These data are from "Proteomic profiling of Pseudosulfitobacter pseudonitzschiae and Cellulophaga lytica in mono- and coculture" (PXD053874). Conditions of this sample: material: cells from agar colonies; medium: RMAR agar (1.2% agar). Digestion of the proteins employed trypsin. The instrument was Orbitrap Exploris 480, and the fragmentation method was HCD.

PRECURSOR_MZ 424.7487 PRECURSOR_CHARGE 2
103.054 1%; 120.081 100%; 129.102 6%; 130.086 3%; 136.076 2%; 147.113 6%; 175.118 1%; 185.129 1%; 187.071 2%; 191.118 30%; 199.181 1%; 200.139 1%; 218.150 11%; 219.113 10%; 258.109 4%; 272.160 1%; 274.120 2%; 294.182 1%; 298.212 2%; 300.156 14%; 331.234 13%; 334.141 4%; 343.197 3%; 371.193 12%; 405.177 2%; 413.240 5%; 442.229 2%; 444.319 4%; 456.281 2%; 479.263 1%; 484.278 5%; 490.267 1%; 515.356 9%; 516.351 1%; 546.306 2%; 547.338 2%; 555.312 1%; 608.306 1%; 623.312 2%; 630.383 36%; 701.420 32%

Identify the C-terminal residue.
Lysine, symbol K.

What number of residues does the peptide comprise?
8 amino acid residues.

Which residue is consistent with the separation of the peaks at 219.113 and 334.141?
Taking the difference yields 115.028, in agreement with aspartate (D), residue mass 115.027.

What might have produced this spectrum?
  FADAIIAK (confidence 99%)

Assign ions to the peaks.
y1 (147.11) | y2 (218.15) | y3 (331.23) | y4 (444.32) | y5 (515.36) | y6 (630.38) | y7 (701.42) | b2 (219.11) | b3 (334.14) | b4 (405.18) | y1-H2O (129.10) | y1-NH3 (130.09) | y2-H2O (200.14) | a2 (191.12) | int. AI (185.13) | int. AD (187.07) | int. ADA (258.11) | int. AII (298.21) | int. DAI (300.16) | int. ADAI (371.19) | int. DAII (413.24) | F immonium (120.08)

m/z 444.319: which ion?
m/z 444.319 = y4; the last 4 residues (IIAK), charge 1+.

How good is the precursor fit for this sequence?
The calculated m/z equals 424.7475; accordingly, the error equals +2.9 ppm.